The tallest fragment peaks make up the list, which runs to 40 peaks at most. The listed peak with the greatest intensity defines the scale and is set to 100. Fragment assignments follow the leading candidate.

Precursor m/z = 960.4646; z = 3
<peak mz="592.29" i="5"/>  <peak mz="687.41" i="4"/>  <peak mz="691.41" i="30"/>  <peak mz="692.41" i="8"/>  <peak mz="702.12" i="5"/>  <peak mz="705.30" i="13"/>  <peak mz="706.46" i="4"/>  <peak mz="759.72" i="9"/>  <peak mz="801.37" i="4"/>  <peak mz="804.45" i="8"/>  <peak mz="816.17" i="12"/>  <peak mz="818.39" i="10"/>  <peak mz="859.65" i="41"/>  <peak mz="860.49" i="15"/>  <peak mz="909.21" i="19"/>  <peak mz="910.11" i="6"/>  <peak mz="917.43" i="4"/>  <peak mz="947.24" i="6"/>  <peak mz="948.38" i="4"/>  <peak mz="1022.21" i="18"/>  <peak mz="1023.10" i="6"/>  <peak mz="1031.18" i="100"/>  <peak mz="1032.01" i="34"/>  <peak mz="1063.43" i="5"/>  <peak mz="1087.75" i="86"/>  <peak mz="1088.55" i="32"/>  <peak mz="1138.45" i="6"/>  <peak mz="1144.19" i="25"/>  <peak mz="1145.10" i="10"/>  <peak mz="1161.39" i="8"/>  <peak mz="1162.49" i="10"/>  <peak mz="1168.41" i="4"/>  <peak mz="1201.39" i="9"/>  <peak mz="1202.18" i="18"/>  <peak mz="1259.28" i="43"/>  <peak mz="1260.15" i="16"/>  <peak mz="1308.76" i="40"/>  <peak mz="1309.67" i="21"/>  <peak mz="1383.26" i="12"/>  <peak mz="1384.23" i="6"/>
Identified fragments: {"592.29": "b5", "687.41": "b6-H2O", "691.41": "y6", "692.41": "y6 isotope", "702.12": "y12++", "705.30": "b6", "706.46": "b6 isotope", "759.72": "y13++", "804.45": "y7", "816.17": "y14++", "818.39": "b7", "859.65": "y15++", "909.21": "y16++", "917.43": "y8", "947.24": "b8", "948.38": "b8 isotope", "1022.21": "y18-H2O++", "1031.18": "y18++", "1087.75": "y19++", "1144.19": "y20++", "1161.39": "b10", "1162.49": "b21-H2O++", "1201.39": "y21++", "1259.28": "y22++", "1308.76": "y23++", "1383.26": "y24++"}
Call: IC[Methylthio]VDDLIEDVSLDDLQEILPGHQPR with an M+1 precursor - 85% or none of these - 15%
Modifications: methylthio (MMTS) blocking on C2 | Chemical formula: C123H200N32O43S2 | Share of listed intensity explained: 75% | Protein match: ADF-H domain-containing protein (BEMITA_LOCUS7943, A0A9P0CDC6) | Organism: Bemisia tabaci | Precursor neutral mass: 2878.372 Da (M+1 peak) | Residues the ladder does not order: D14-E17, P20-R25

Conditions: The sample comes from Bemisia tabaci. Conditions of this sample: material: whole adult insects; medium: cotton seedlings. Proteins were cut into peptides with trypsin. Which instrument? LTQ Orbitrap Velos. Fragment m/z values are accurate only to about 0.5.